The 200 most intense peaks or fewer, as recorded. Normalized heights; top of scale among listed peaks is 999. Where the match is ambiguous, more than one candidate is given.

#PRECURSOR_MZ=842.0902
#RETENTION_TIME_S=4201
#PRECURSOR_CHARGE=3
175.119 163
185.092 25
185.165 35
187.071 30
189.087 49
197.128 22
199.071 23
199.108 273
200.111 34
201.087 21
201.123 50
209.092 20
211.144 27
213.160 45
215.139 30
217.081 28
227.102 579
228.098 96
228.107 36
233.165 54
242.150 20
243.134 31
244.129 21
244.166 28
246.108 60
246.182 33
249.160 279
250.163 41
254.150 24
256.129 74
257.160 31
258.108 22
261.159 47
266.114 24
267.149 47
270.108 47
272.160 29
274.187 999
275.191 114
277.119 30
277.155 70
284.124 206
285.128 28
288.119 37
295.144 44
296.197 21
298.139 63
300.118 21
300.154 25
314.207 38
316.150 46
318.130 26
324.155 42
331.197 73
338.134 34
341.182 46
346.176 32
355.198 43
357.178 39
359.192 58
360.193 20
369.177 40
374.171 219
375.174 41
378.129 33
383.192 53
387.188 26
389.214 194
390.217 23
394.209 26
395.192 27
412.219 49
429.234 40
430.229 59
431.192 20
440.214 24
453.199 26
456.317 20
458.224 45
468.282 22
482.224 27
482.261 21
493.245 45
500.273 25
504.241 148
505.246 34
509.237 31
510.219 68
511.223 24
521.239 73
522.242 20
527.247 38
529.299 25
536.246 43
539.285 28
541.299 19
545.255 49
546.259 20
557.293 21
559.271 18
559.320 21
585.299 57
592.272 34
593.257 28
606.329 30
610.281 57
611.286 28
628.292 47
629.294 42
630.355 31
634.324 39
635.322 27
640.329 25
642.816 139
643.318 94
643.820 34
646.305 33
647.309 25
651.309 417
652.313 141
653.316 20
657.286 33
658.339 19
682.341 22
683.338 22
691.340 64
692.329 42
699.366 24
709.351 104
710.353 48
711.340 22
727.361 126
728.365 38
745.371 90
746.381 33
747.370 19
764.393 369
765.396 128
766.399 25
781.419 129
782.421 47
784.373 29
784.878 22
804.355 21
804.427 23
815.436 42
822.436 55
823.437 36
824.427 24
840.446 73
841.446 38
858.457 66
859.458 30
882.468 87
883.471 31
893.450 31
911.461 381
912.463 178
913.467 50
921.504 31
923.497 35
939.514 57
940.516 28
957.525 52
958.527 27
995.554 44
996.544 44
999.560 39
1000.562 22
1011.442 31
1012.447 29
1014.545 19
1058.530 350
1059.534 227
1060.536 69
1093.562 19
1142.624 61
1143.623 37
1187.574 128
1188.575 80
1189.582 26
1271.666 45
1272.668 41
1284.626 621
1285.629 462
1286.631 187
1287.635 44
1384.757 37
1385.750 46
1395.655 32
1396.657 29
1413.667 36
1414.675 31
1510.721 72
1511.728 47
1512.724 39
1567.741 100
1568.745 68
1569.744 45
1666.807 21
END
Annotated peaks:
m/z 175.119: y1
m/z 274.187: y2
m/z 389.214: y3
m/z 504.241: y4
m/z 651.309: y5
m/z 764.393: y6
m/z 911.461: y7
m/z 1058.530: y8
m/z 1187.574: y9
m/z 1284.626: y10
m/z 642.816: y10 2+
m/z 1413.667: y11
m/z 1510.721: y12
m/z 1567.741: y13
m/z 784.373: y13 2+
m/z 1666.807: y14
m/z 189.087: b2
m/z 246.108: b3
m/z 359.192: b4
m/z 430.229: b5
m/z 545.255: b6
m/z 646.305: b7
m/z 745.371: b8
m/z 858.457: b9
m/z 957.525: b10
m/z 1014.545: b11
m/z 257.160: y2-NH3
m/z 747.370: y6-NH3
m/z 893.450: y7-H2O
m/z 1395.655: y11-H2O
m/z 228.098: b3-H2O
m/z 341.182: b4-H2O
m/z 412.219: b5-H2O
m/z 527.247: b6-H2O
m/z 628.292: b7-H2O
m/z 727.361: b8-H2O
m/z 840.446: b9-H2O
m/z 939.514: b10-H2O
m/z 996.544: b11-H2O
m/z 331.197: a4
m/z 185.165: internal VL-CO
m/z 187.071: internal AD
m/z 199.071: internal DT-H2O
m/z 199.108: internal PE-CO
m/z 201.123: internal TV
m/z 209.092: internal PE-H2O
m/z 213.160: internal VL
m/z 217.081: internal DT
m/z 227.102: internal PE
m/z 233.165: internal FL-CO
m/z 242.150: internal GLA
m/z 254.150: internal VGP
m/z 261.159: internal FL
m/z 266.114: internal GPE-H2O
m/z 267.149: internal FF-CO
m/z 270.108: internal ADT-H2O
m/z 272.160: internal TGL
m/z 277.119: internal EF
m/z 284.124: internal GPE
m/z 288.119: internal ADT
m/z 295.144: internal FF
m/z 296.197: internal TVL-H2O
m/z 298.139: internal DTV-H2O
m/z 300.154: internal LAD
m/z 314.207: internal TVL
m/z 316.150: internal DTV
m/z 324.155: internal PEP
m/z 357.178: internal GLAD
m/z 374.171: internal PEF
m/z 378.129: internal FDD
m/z 383.192: internal VGPE
m/z 387.188: internal ADTV
m/z 429.234: internal DTVL
m/z 453.199: internal PEPE
m/z 521.239: internal PEFF
m/z 634.324: internal PEFFL
m/z 200.111: internal PE-CO iso1
m/z 228.107: internal PE iso1
m/z 275.191: y2 iso1
m/z 285.128: internal GPE iso1
m/z 360.193: b4 iso1
m/z 375.174: internal PEF iso1
m/z 390.217: y3 iso1
m/z 505.246: y4 iso1
m/z 522.242: internal PEFF iso1
m/z 546.259: b6 iso1
m/z 635.322: internal PEFFL iso1
m/z 643.318: y10 2+ iso1
m/z 643.820: y10 2+ iso2
m/z 647.309: b7 iso1
m/z 652.313: y5 iso1
m/z 653.316: y5 iso2
m/z 728.365: b8-H2O iso1
m/z 746.381: b8 iso1
m/z 765.396: y6 iso1
m/z 766.399: y6 iso2
m/z 784.878: y13 2+ iso1
m/z 841.446: b9-H2O iso1
m/z 859.458: b9 iso1
m/z 912.463: y7 iso1
m/z 913.467: y7 iso2
m/z 940.516: b10-H2O iso1
m/z 958.527: b10 iso1
m/z 1059.534: y8 iso1
m/z 1060.536: y8 iso2
m/z 1188.575: y9 iso1
m/z 1189.582: y9 iso2
m/z 1285.629: y10 iso1
m/z 1286.631: y10 iso2
m/z 1287.635: y10 iso3
m/z 1396.657: y11-H2O iso1
m/z 1414.675: y11 iso1
m/z 1511.728: y12 iso1
m/z 1512.724: y12 iso2
m/z 1568.745: y13 iso1
m/z 1569.744: y13 iso2
First choice: STGLADTVLVGPEPEFFLFDDVR, probability 0.99
Formula: C116H174N26O37 | Calculated monoisotopic mass: 2523.2533 Da | Precursor error: -1.8 ppm | Explained intensity: 76% | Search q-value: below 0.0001 | From protein: Glutamine synthetase (glnA, B6EGQ9) | Location: 118-140 | Protein's organism: Aliivibrio salmonicida

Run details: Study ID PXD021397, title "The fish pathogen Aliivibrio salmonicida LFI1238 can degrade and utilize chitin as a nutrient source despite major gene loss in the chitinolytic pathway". Species of origin: Aliivibrio salmonicida LFI1238. Sample conditions: strain: LFI1238; medium: minimal medium with 1% beta-chitin as sole carbon source; time: mid-exponential phase. Proteins were subjected to digestion with trypsin. Run on Q Exactive, fragmented with HCD.